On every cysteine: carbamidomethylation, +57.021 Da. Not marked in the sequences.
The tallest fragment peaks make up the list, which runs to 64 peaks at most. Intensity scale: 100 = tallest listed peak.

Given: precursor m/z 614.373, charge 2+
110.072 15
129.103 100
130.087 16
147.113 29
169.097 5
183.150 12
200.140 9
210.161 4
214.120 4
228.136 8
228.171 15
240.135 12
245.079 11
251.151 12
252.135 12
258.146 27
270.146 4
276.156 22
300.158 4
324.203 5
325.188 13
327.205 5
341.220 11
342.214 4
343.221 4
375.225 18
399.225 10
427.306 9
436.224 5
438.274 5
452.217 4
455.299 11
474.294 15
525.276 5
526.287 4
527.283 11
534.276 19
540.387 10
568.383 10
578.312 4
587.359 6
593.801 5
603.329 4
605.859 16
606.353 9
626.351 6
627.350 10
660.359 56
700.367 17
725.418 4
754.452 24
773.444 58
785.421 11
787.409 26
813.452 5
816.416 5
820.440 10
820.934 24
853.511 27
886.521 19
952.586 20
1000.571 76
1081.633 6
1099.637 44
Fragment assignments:
147.113: y1 +K
276.156: y2 +E
375.225: y3 +V
474.294: y4 +V
660.359: y6 +GE
773.444: y7 +L
886.521: y8 +I
1000.571: y9 +N
1099.637: y10 +V
228.171: b2 +KV
342.214: b3 +N
455.299: b4 +I
568.383: b5 +L
754.452: b7 +GE
853.511: b8 +V
952.586: b9 +V
1081.633: b10 +E
129.103: y1-H2O
130.087: y1-NH3
258.146: y2-H2O
210.161: b2-H2O
324.203: b3-H2O
325.188: b3-NH3
438.274: b4-NH3
427.306: a4
540.387: a5
605.859: precursor-NH3++
200.140: int. NI-CO
214.120: int. VN
228.136: int. NI
300.158: int. LGE
327.205: int. VNI
341.220: int. NIL
399.225: int. LGEV
What it could be:
* KVNILGEVVEK 99%
PTMs: none; Matched intensity: 72%; Cleavages seen: 9 of 10; From protein: Beta-adducin (ADD2, P35612); Residues: 187-197; Taxon: Homo sapiens; Stretches of unproven order: G6-E7

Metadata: The sample is from Homo sapiens. Method used for fragmentation: HCD.